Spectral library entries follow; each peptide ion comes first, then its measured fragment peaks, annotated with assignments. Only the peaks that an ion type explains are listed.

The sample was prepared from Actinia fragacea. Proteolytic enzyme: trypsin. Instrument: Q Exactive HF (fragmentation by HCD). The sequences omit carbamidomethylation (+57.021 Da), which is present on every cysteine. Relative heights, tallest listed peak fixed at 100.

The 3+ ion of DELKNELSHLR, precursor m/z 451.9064
102.055 47 = immonium E
110.071 78 = immonium H
158.091 13 = y1-NH3
175.118 68 = y1
213.134 16 = y3^2+
217.081 75 = a2
245.075 44 = b2
256.649 16 = y4^2+
288.202 33 = y2
357.173 10 = int(NEL)
425.261 31 = y3
498.779 26 = y8^2+
512.291 100 = y4
555.320 24 = y9^2+
625.374 27 = y5
729.337 26 = b6
754.416 14 = y6
868.457 46 = y7
Posterior probability: 0.99

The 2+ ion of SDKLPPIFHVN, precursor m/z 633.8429
110.071 21 = immonium H
120.080 24 = immonium F
133.060 6 = y1
203.065 4 = b2
313.149 12 = b3-H2O
331.160 13 = b3
369.187 11 = y3
384.202 4 = int(FHV)
416.249 5 = a4
426.233 27 = b4-H2O
444.243 45 = b4
455.263 7 = int(PPIF)
516.254 8 = y4
518.281 6 = b9^2+
592.321 18 = int(PPIFH)
594.337 4 = int(PIFHV)
691.389 19 = int(PPIFHV)
726.389 11 = y6
733.414 4 = b7-H2O
806.417 13 = y7-NH3
823.442 100 = y7
898.496 5 = b8
936.520 5 = y8
Posterior probability: 0.99

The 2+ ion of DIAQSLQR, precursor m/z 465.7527
101.071 5 = immonium Q
157.133 3 = int(IA-CO)
158.092 2 = y1-NH3
175.118 12 = y1
185.128 3 = int(IA)
200.102 6 = int(AQ)
201.122 100 = a2
216.097 3 = int(QS)
229.117 34 = b2
286.150 4 = y2-NH3
300.154 5 = b3
303.175 4 = y2
307.172 2 = y5-H2O^2+
329.181 2 = int(QSL)
416.259 6 = y3
503.291 30 = y4
613.337 3 = y5-H2O
614.321 6 = y5-NH3
631.348 19 = y5
684.375 2 = y6-H2O
685.355 4 = y6-NH3
702.385 68 = y6
Posterior probability: 0.99

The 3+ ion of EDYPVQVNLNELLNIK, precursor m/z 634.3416
101.072 27 = immonium Q
102.056 18 = a1
129.103 13 = y1-H2O
136.076 100 = immonium Y
147.113 22 = y1
217.082 7 = a2
227.067 12 = b2-H2O
245.077 30 = b2
260.197 12 = y2
325.187 47 = int(PVQ)
342.177 8 = int(QVN)
357.176 15 = int(LNE)
357.213 9 = y3-NH3
374.240 28 = y3
408.140 10 = b3
424.255 11 = int(PVQV)
470.261 6 = int(LNEL)
487.182 11 = b4-H2O
487.324 31 = y4
505.190 11 = b4
538.298 11 = int(PVQVN)
586.251 10 = b5-H2O
600.408 29 = y5
604.261 13 = b5
640.371 6 = y11-H2O^2+
651.381 8 = int(PVQVNL)
729.450 23 = y6
732.315 8 = b6
826.465 6 = y7-NH3
843.492 40 = y7
956.575 15 = y8
1070.627 17 = y9
1169.688 9 = y10
Posterior probability: 0.99

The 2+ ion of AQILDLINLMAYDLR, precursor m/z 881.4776
101.071 3 = immonium Q
175.118 9 = y1
183.076 15 = b2-NH3
200.102 100 = b2
227.175 5 = int(IL)
229.118 5 = int(LD)
288.202 43 = y2
296.159 4 = b3-NH3
313.185 44 = b3
342.200 18 = int(ILD)
403.227 8 = y3
426.268 7 = b4
455.284 6 = int(ILDL)
523.285 8 = b5-H2O
524.269 4 = b5-NH3
541.295 14 = b5
566.289 9 = y4
637.326 14 = y5
654.377 12 = b6
767.463 4 = b7
768.364 27 = y6
995.494 55 = y8
1108.577 44 = y9
1221.661 27 = y10
1336.689 54 = y11
1449.770 45 = y12
1562.849 13 = y13
Posterior probability: 0.99

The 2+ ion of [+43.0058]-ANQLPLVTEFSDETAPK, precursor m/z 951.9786
101.072 8 = immonium Q
115.051 18 = b1
120.081 9 = immonium F
129.102 8 = y1-H2O
130.087 3 = y1-NH3
147.113 8 = y1
173.092 3 = int(TA)
183.150 14 = int(LP-CO)
201.124 4 = int(VT)
211.144 20 = int(LP)
214.155 5 = int(QL-CO)
217.082 3 = int(DE-CO)
226.155 4 = y2-H2O
229.093 27 = b2
242.150 5 = int(QL)
243.109 50 = int(NQ)
244.166 26 = y2
245.077 4 = int(DE)
310.212 7 = int(PLV)
315.203 6 = y3
339.141 3 = b3-H2O
340.126 19 = b3-NH3
356.192 5 = int(NQL)
357.152 100 = b3
411.260 4 = int(PLVT)
416.250 5 = y4
442.240 4 = a4
453.209 5 = b4-NH3
470.235 35 = b4
540.299 4 = int(PLVTE)
545.295 6 = y5
567.286 3 = b5
660.319 3 = y6
717.360 4 = y13^2+
717.860 4 = y13^2+ iso1
747.355 7 = y7
894.420 11 = y8
1023.462 8 = y9
1124.510 24 = y10
1223.575 10 = y11
1336.661 3 = y12
1415.692 3 = y13-H2O
1416.699 5 = y13-NH3
1433.714 75 = y13
1546.795 3 = y14
1547.794 5 = y14 iso1
Posterior probability: 0.85